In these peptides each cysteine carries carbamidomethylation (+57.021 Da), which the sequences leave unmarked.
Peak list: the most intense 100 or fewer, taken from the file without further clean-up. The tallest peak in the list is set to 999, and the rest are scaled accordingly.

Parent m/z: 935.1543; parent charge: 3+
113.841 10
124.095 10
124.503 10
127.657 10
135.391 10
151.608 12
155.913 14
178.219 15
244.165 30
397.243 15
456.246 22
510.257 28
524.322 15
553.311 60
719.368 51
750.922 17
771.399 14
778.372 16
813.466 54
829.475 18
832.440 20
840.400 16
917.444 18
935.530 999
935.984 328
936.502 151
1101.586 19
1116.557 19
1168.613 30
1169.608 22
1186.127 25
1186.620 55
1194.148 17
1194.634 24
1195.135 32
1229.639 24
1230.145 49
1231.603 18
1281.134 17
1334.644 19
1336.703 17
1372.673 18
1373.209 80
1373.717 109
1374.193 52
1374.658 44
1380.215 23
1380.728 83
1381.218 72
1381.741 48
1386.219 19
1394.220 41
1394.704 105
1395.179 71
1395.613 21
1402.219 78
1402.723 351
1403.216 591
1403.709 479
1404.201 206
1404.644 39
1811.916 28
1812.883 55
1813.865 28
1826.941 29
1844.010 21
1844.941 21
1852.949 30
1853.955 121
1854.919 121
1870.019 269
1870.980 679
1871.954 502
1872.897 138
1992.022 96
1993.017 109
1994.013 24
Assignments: 1993.017 c18 13C, 1992.022 c18, 1402.219 precursor^2+, 553.311 z5, 1186.620 z21^2+ 13C, 813.466 z7, 719.368 c6, 1230.145 z22^2+ 13C, 244.165 y2, 1168.613 c10, 1186.127 z21^2+, 1994.013 c18 13C2, 1229.639 z22^2+, 1169.608 c10 13C, 456.246 y4, 1844.941 c17, 832.440 c7, 829.475 y7, 1194.148 y21^2+
Possible peptides:
1. ELSSWVLAQHYVGNATAFFILPDPK (strong, 90%)
Share of listed intensity explained: 11%
Bonds covered: 10 of 24
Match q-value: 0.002
Observed mass: 2802.441 Da

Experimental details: The sample: run type: standard; material: synthetic tryptic peptide pool. Fragmentation by EThcD; spectra measured on Orbitrap Fusion ETD. No biological sample was used; the peptides were synthesised.